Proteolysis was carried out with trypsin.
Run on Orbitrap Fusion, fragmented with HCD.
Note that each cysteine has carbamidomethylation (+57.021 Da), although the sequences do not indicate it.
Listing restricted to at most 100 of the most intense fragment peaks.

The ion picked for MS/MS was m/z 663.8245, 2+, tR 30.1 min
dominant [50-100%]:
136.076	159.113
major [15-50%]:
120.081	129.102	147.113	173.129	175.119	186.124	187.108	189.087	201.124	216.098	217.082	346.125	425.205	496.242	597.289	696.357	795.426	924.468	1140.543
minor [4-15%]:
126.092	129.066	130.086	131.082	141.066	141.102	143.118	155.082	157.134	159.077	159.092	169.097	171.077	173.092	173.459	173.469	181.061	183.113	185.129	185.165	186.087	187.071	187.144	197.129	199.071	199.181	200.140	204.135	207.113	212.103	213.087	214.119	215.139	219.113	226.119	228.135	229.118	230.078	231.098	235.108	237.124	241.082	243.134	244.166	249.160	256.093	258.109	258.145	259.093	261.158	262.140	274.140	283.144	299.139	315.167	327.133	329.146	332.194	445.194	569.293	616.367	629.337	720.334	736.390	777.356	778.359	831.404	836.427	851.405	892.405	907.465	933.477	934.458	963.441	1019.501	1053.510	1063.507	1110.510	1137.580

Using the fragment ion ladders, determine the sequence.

Taking the precursor at m/z 663.8245 with its charge of 2+, we get a neutral mass of 1325.634 Da.

Series: y; read from: C-terminus; start: water plus a proton (19.018):
y1 147.113: +128.095 = K
y2 262.140: +115.027 = D
y3 425.205: +163.065 = Y
y4 496.242: +71.037 = A
y6 696.357: +200.115 = maybe L/I + S, or T + V; order not shown
y7 795.426: +99.069 = V
y8 924.468: +129.042 = E
y9 1053.510: +129.042 = E
y10 1140.543: +87.033 = S
Mass difference, last y ion to MH+: 186.10 = maybe W, or S + V; order not shown

b series | from N-terminus | start H+ (1.007):
b2 187.108: +186.101 = maybe S + V; order not shown
b3 274.140: +87.032 = S
b 831.404: +557.264 = a gap that this step does not resolve

Result: [186.101]SEEV[200.115]AYDK, incomplete where a mass is shown.

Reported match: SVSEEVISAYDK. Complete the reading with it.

- SV: calculated 186.100, observed 186.101
- IS: calculated 200.116, observed 200.115
The whole peptide comes to 1325.635 Da, against 1325.634 measured.

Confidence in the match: confident
Fragment annotation: a2+ = 159.113, immonium Y = 136.076, y10+ = 1140.543, y1-H2O+ = 129.102, b2+ = 187.108, y1+ = 147.113, y6+ = 696.357, y8+ = 924.468, y7+ = 795.426, y3+ = 425.205, y4+ = 496.242, internal SEE = 346.125, y2+ = 262.140, y1-NH3+ = 130.086, y9+ = 1053.510, internal VSEE = 445.194, b3+ = 274.140, b8+ = 831.404, b2-H2O+ = 169.097